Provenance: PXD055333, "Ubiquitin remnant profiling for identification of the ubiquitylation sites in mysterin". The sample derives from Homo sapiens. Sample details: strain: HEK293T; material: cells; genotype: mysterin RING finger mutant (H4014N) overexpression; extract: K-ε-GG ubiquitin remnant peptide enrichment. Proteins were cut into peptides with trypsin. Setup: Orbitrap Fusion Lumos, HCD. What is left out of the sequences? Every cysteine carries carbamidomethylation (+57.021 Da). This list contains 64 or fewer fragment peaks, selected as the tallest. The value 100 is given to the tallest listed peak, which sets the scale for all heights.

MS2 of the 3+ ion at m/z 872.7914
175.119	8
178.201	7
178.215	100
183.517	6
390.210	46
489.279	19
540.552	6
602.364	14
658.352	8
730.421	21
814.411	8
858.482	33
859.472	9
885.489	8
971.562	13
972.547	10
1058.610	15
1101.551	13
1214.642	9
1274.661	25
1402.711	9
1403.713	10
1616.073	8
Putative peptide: SSQLK(gg)NLSELQDTSLQQLVSQR
Match confidence: 99%
Other candidates: none found
Calculated mass: 2615.3515 Da
Bonds covered: 13 of 21
Taxon: Homo sapiens
Residues the ladder does not order: S1-K5, N6-L7, S8-E9, D12-T13, S20-Q21
Peak assignments:
- 390.210: y3
- 858.482: y7
- 1274.661: y11
- 730.421: y6
- 489.279: y4
- 1058.610: y9
- 602.364: y5
- 1101.551: b9
- 971.562: y8
- 1403.713: y12 M+1
- 1214.642: b10
- 1402.711: y12
- 175.119: y1
- 885.489: b7
- 658.352: b5
- 814.411: b14-H2O^2